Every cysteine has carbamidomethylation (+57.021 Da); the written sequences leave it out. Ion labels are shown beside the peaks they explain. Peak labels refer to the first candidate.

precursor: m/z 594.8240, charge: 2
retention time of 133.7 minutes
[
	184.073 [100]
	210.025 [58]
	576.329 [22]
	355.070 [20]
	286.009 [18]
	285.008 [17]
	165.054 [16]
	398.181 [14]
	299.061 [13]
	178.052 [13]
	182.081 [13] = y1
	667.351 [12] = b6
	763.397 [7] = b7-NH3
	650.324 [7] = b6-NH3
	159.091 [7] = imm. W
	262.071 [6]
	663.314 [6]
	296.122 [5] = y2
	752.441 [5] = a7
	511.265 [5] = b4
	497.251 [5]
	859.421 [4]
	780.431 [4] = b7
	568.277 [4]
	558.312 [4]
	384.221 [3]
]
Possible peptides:
* LPWNVGLLNY (prob. 90%)
Calculated mass: 1187.6339 Da
Error: -0.4 ppm
Share of listed intensity explained: 17%
Source protein: Complement component C9 (c9, A0A1S3LT49)
Residues: 200-209

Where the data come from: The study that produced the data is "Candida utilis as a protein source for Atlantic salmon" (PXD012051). The sample originates from Salmo salar. Experimental condition: material: blood plasma. The digestion used trypsin. Run on Q Exactive.